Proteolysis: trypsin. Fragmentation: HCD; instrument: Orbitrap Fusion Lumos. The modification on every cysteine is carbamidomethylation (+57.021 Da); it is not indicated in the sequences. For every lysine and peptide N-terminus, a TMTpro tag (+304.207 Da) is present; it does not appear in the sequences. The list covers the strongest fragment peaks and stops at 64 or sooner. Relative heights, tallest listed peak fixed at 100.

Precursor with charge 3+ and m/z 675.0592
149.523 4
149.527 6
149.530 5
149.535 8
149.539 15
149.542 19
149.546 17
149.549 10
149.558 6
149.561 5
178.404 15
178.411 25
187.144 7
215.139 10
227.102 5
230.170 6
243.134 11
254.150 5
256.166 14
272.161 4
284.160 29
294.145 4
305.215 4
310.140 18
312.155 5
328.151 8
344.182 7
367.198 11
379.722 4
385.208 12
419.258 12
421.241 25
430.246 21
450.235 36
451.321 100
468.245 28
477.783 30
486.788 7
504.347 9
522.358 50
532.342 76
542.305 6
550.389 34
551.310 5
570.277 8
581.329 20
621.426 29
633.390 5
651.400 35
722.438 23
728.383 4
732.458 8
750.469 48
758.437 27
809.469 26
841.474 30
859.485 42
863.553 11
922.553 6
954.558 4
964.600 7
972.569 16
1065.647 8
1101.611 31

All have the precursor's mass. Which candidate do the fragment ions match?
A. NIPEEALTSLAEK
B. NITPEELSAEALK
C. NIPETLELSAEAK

(C)

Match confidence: secure
Fragment ions: {"y1": 451.321, "b2": 532.342, "y2": 522.358, "b5": 859.485, "y3": 651.400, "b7": 1101.611, "b5-H2O": 841.474, "b4": 758.437, "y5": 809.469, "y4": 722.438, "PET-H2O internal": 310.140, "b6": 972.569, "b1": 419.258, "LE internal": 243.134, "TL internal": 215.139, "a2": 504.347, "PETLE internal": 570.277, "PET internal": 328.151, "ETL internal": 344.182, "TL-CO internal": 187.144, "y6": 922.553, "y3-H2O": 633.390, "LSA-H2O internal": 254.150, "PE internal": 227.102, "cleaved tag": 305.215, "LSA internal": 272.161, "b6-H2O": 954.558}